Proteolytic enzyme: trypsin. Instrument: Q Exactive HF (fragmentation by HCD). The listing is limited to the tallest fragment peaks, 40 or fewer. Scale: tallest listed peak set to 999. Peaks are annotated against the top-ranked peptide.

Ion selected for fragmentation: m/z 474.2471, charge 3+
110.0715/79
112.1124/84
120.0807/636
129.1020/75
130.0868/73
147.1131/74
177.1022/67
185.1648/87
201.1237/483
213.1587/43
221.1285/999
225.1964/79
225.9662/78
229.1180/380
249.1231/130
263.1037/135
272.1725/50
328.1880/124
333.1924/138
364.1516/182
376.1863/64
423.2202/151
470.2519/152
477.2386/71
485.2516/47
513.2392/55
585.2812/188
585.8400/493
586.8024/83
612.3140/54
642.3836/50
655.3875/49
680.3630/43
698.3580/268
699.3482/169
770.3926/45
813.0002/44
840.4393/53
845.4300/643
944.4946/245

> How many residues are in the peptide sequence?
It contains 11 residues.

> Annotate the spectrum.
110.0715 (imm H), 120.0807 (imm F), 129.1020 (y1-H2O), 130.0868 (y1-NH3), 147.1131 (y1), 185.1648 (internal LV-CO), 201.1237 (internal DL-CO), 213.1587 (internal LV), 221.1285 (a2), 229.1180 (internal DL), 249.1231 (b2), 263.1037 (internal FD), 328.1880 (internal DLV), 333.1924 (y2), 364.1516 (b3), 376.1863 (internal FDL), 423.2202 (y6++), 470.2519 (y3), 477.2386 (b4), 585.2812 (y4), 586.8024 (y9++), 680.3630 (y5-H2O), 698.3580 (y5), 845.4300 (y6), 944.4946 (y7)

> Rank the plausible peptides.
TFDLVFLDHWK, probability 99%

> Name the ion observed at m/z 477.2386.
m/z 477.2386 is due to b4, that is, the first 4 residues (TFDL), charge 1+.

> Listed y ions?
y1, y2, y3, y4, y5, y6, y7 and y9.

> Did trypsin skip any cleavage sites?
No.